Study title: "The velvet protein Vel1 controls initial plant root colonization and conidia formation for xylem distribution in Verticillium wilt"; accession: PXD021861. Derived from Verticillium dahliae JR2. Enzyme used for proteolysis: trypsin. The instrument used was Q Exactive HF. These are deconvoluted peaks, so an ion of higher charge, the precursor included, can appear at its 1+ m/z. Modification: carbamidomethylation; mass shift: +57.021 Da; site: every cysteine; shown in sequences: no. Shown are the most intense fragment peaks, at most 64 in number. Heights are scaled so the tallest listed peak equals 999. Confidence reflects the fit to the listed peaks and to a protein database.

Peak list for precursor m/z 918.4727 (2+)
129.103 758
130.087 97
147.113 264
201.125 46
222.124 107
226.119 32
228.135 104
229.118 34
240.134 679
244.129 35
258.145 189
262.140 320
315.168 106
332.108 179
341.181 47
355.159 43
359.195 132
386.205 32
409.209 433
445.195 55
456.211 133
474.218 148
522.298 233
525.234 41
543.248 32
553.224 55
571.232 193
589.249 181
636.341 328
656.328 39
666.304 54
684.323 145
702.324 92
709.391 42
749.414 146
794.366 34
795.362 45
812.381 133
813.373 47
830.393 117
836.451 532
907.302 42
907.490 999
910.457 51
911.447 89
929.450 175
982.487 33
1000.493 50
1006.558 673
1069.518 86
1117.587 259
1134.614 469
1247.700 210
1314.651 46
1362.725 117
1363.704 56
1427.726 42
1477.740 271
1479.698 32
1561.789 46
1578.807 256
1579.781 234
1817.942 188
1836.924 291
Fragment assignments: y1 +K at 147.113, y2 +D at 262.140, y3 +F at 409.209, y4 +L at 522.298, y5 +N at 636.341, y6 +L at 749.414, y7 +S at 836.451, y8 +A at 907.490, y9 +V at 1006.558, y10 +Q at 1134.614, y11 +L at 1247.700, y12 +D at 1362.725, y13 +D at 1477.740, y14 +T at 1578.807, b2 +EK at 258.145, b3 +T at 359.195, b4 +D at 474.218, b5 +D at 589.249, b6 +L at 702.324, b7 +Q at 830.393, b8 +V at 929.450, b9 +A at 1000.493, b12 +SLN at 1314.651, b13 +L at 1427.726, y1-H2O at 129.103, y1-NH3 at 130.087, y2-H2O at 244.129, y10-NH3 at 1117.587, y14-NH3 at 1561.789, b2-H2O at 240.134, b3-H2O at 341.181, b4-H2O at 456.211, b5-H2O at 571.232, b6-H2O at 684.323, b7-H2O at 812.381, b7-NH3 at 813.373, b8-H2O at 911.447, b9-H2O at 982.487, b10-H2O at 1069.518, int. SL at 201.125, int. QV at 228.135, int. DL at 229.118, int. SLN at 315.168, int. TDD at 332.108, int. QVAS at 386.205, int. TDDL at 445.195
Interpretation: EKTDDLQVASLNLFDK
Certainty: 99%
Formula: C80H130N20O29; Calculated monoisotopic mass: 1834.9313 Da; Matched intensity: 87%; Backbone bonds with an ion: 14 of 15; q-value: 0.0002; Organism: Verticillium dahliae; Stretches of unproven order: E1-K2